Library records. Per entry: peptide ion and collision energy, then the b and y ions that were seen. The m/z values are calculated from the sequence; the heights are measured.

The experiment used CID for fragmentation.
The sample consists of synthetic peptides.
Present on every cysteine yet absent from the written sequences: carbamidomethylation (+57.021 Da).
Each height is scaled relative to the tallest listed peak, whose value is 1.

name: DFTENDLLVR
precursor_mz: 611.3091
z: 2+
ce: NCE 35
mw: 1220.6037
Product m/z|Intensity|assignment
175.119|0.080|y1
263.103|0.244|b2
274.187|0.324|y2
308.195|0.001|y5 2+
364.150|0.171|b3
365.216|0.019|y6 2+
387.271|0.412|y3
429.738|0.004|y7 2+
480.261|0.748|y8 2+
493.193|0.100|b4
500.355|0.205|y4
553.796|0.069|y9 2+
615.382|0.088|y5
722.263|0.089|b6
729.425|0.610|y6
835.347|0.179|b7
858.468|0.483|y7
948.431|0.236|b8
959.516|1.000|y8
1047.499|0.403|b9
1106.584|0.001|y9

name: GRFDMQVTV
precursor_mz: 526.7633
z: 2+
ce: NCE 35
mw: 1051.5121
Product m/z|Intensity|assignment
214.130|0.005|b2
219.134|0.238|y2
304.136|0.001|b5 2+
318.202|0.039|y3
361.198|0.002|b3
368.166|0.006|b6 2+
417.700|0.101|b7 2+
446.261|0.032|y4
468.224|1.000|b8 2+
476.225|0.009|b4
498.253|0.007|y8 2+
577.301|0.006|y5
607.266|0.039|b5
692.328|0.002|y6
735.324|0.092|b6
834.393|0.492|b7
839.397|0.009|y7
935.440|0.059|b8

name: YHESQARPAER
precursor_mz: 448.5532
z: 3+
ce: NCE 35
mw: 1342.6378
Product m/z|Intensity|assignment
151.068|0.001|b2 2+
175.119|0.061|y1
236.629|0.002|y4 2+
259.106|0.001|b4 2+
301.130|0.257|b2
304.162|0.001|y2
314.680|0.003|y5 2+
323.135|0.001|b5 2+
350.198|0.007|y6 2+
358.654|0.001|b6 2+
375.199|0.001|y3
414.228|0.009|y7 2+
430.172|0.039|b3
436.704|0.002|b7 2+
457.744|0.094|y8 2+
472.251|0.028|y4
485.230|0.001|b8 2+
517.204|0.002|b4
520.749|0.006|b9 2+
522.265|1.000|y9 2+
585.270|0.158|b10 2+
590.794|0.054|y10 2+
628.353|0.001|y5
645.263|0.006|b5
699.390|0.001|y6
716.300|0.002|b6
872.401|0.003|b7
914.480|0.001|y8
1043.523|0.001|y9

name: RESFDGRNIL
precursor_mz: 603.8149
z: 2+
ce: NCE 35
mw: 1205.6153
Product m/z|Intensity|assignment
245.186|0.006|y2
286.151|0.030|b2
318.143|0.001|b5 2+
344.193|0.004|y6 2+
359.229|0.002|y3
373.183|0.022|b3
417.727|0.001|y7 2+
424.704|0.114|b7 2+
461.243|0.004|y8 2+
481.726|0.207|b8 2+
515.330|0.007|y4
520.251|0.036|b4
525.764|0.005|y9 2+
538.268|0.110|b9 2+
572.352|1.000|y5
635.278|0.915|b5
687.378|0.022|y6
692.300|0.022|b6
834.447|0.016|y7
848.401|0.007|b7
921.479|0.065|y8
962.444|0.001|b8
1050.521|0.052|y9
1075.528|0.001|b9

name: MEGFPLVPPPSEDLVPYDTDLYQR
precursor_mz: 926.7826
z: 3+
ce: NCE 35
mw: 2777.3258
Product m/z|Intensity|assignment
290.166|0.002|y4 2+
303.178|0.009|y2
318.112|0.021|b3
398.203|0.072|y6 2+
465.180|0.072|b4
466.241|0.051|y3
562.233|0.009|b5
579.325|0.036|y4
585.775|0.595|y9 2+
635.309|0.056|y10 2+
675.317|0.038|b6
691.851|0.041|y11 2+
694.352|0.043|y5
749.365|0.024|y12 2+
774.385|1.000|b7
795.400|0.040|y6
813.886|0.068|y13 2+
857.402|0.029|y14 2+
871.438|0.069|b8
905.928|0.065|y15 2+
910.427|0.175|y7
954.455|0.074|y16 2+
968.491|0.016|b9
1052.515|0.030|y18 2+
1073.490|0.062|y8
1109.057|0.012|y19 2+
1152.576|0.057|b11
1157.584|0.120|y20 2+
1170.543|0.798|y9
1231.118|0.012|y21 2+
1259.629|0.024|y22 2+
1269.611|0.087|y10
1281.618|0.015|b12
1382.695|0.007|y11
1396.645|0.029|b13
1497.722|0.040|y12
1509.729|0.053|b14
1608.798|0.232|b15
1705.851|0.002|b16
1713.797|0.004|y14